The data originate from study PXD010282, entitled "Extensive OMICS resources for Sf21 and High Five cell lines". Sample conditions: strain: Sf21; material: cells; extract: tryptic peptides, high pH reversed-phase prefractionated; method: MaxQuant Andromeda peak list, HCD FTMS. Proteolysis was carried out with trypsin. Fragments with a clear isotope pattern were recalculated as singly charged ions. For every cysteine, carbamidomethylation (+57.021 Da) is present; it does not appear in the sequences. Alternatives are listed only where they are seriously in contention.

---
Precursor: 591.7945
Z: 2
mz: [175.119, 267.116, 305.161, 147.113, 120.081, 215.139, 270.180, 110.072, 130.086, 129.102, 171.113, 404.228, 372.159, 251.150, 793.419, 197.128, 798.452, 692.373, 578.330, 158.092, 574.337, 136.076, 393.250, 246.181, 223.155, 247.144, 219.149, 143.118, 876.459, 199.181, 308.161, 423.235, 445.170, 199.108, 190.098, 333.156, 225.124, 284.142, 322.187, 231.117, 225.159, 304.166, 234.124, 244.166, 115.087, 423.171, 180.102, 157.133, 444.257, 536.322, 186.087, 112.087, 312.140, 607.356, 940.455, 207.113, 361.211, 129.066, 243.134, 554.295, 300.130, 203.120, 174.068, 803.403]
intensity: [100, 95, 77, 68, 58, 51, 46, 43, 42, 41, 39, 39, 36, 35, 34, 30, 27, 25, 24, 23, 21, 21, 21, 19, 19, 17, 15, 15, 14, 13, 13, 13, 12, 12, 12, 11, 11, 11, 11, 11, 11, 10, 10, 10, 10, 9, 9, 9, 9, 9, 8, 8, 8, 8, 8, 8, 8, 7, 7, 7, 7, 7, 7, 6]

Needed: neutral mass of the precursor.
First m/z − 1.00728, then × 2: 1181.574 Da.

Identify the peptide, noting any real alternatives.
ELM[Oxidation]TNGQFVK
ID confidence: very strong, 99%
Next best: none

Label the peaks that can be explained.
immonium F	120.081
y1-H2O	129.102
y1-NH3	130.086
y1	147.113
a2	215.139
b2-H2O	225.124
b2	243.134
y2	246.181
internal NGQ	300.130
internal GQF	333.156
b3-H2O	372.159
y3	393.250
y5	578.330
y6	692.373
y7	793.419
y8-CH4SO	876.459
y8	940.455